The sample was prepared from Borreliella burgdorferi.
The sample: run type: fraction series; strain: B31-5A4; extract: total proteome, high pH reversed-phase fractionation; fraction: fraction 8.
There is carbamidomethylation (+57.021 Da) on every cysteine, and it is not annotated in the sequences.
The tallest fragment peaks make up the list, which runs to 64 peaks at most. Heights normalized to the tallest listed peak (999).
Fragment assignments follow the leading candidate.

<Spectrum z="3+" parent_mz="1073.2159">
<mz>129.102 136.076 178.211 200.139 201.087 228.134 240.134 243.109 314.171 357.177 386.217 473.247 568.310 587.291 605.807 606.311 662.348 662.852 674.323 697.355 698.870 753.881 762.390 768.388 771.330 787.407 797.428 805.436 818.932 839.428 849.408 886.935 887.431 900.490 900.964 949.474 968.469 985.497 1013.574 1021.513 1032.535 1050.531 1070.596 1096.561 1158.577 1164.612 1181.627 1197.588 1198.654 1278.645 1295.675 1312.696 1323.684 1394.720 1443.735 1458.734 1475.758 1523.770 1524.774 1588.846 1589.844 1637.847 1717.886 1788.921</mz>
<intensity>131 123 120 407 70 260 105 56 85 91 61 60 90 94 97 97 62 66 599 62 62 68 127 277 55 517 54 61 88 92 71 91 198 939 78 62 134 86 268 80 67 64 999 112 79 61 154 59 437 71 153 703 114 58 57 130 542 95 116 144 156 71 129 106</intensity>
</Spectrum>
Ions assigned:
y11 1070.596
y9 900.490
y13 1312.696
b5 674.323
y14 1475.758
y8 787.407
y12 1198.654
int NI-CO 200.139
y10 1013.574
int NI 228.134
y15 M+1 1589.844
y12-NH3 1181.627
y13-NH3 1295.675
y15 1588.846
y14-NH3 1458.734
y16 1717.886
Imm-Y 136.076
y17 1788.921
y6 587.291
int IAE 314.171
int EA 201.087
y4 386.217
y5 473.247
int NQ 243.109
Top hit: [+42.0106]-NIEKM[+15.9949]EAAEKNIAELYNQGILISNSGGPR (0.35) or NIEK[+42.0106]M[+15.9949]EAAEKNIAELYNQGILISNSGGPR (0.30) or NIEKM[+15.9949]EAAEK[+42.0106]NIAELYNQGILISNSGGPR (0.30)
Neutral mass: 3216.626 Da